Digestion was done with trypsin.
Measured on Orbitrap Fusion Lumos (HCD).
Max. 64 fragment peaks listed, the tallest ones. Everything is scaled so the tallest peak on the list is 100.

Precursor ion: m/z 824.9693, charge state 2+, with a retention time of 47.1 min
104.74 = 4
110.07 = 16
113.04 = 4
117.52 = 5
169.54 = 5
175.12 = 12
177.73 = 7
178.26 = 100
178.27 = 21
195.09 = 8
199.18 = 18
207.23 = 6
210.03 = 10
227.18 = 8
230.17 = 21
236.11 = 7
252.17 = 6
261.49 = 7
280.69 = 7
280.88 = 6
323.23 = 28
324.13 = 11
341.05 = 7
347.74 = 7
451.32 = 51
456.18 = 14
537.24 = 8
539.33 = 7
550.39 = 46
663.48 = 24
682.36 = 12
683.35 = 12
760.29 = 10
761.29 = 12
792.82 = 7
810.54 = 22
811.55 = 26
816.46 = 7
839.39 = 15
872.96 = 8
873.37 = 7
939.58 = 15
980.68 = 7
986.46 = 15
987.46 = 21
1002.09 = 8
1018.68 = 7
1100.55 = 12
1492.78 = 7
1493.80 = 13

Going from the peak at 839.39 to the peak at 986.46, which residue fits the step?
Observed 147.07, residue mass 147.07, matched to phenylalanine (F).

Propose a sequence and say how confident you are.
1. LISSDGHEFIVK(+304.21), very strong, 99%

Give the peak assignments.
immonium H (110.07); a2 (199.18); b2 (227.18); internal GHE (324.13); y1 (451.32); y2 (550.39); y3 (663.48); y4 (810.54); precursor-NH3++ (816.46); b8 (839.39); y5 (939.58); b9 (986.46)

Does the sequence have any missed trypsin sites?
It has none.

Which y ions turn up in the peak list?
y1, y2, y3, y4 and y5.

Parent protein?
Elongin-C (Eloc, P83940), residues 21 to 32.

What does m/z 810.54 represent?
The peak at m/z 810.54 is the ion y4, which here means the last 4 residues (FIVK), charge 1+.